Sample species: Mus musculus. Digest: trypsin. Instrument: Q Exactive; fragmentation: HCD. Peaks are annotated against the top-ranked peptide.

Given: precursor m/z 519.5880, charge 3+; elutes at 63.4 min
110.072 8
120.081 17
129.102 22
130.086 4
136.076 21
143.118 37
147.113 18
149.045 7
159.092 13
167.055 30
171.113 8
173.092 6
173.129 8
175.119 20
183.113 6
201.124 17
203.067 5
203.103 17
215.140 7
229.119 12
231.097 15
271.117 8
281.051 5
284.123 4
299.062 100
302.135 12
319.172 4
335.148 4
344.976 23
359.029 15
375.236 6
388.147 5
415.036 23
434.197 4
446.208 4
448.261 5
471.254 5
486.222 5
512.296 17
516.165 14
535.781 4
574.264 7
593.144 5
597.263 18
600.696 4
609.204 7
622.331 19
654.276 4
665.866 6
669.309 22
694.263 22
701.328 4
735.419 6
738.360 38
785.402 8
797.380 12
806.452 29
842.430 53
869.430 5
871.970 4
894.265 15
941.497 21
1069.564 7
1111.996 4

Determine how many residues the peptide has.
15 residues long.

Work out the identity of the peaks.
110.072,Imm-H
159.092,Imm-W
175.119,y1
201.124,a2
229.119,b2
375.236,y3
471.254,y8++
512.296,y4
785.402,y6
842.430,y7
941.497,y8
1069.564,y10

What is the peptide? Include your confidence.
{"LDDGSGAVGSWHTVR": 0.99}

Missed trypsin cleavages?
No site was missed.

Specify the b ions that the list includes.
b2.

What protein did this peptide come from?
Cell adhesion molecule-related/down-regulated by oncogenes (Cdon, Q32MD9), residues 614 to 628.